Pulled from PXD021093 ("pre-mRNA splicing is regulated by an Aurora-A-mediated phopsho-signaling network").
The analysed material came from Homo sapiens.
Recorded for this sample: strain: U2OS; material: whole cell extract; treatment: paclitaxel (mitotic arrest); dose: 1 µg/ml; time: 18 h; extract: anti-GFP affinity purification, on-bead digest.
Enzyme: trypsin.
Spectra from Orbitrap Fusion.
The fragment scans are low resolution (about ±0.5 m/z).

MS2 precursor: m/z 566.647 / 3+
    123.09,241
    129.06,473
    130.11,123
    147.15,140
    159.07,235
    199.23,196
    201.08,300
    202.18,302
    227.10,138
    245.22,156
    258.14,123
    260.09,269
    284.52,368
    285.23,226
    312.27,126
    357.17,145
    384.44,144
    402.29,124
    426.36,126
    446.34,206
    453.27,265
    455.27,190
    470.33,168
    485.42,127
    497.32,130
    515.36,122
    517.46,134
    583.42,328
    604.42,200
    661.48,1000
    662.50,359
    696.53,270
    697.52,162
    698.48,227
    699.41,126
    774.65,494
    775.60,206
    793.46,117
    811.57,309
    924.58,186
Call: DIKPEN(deam)LLLGSAGELK - strong, 95%
Share of listed intensity explained: 46%
Backbone bonds with an ion: 10 of 15
Species: Homo sapiens
Ions assigned:
147.15,y1 +K
446.34,y4 +GEL
517.46,y5 +A
604.42,y6 +S
661.48,y7 +G
774.65,y8 +L
357.17,b3 +DIK
583.42,b5 +PE
698.48,b6 +N(deam)
811.57,b7 +L
924.58,b8 +L
793.46,b7-H2O
426.36,a4
662.50,y7 isotope
699.41,b6 isotope
775.60,y8 isotope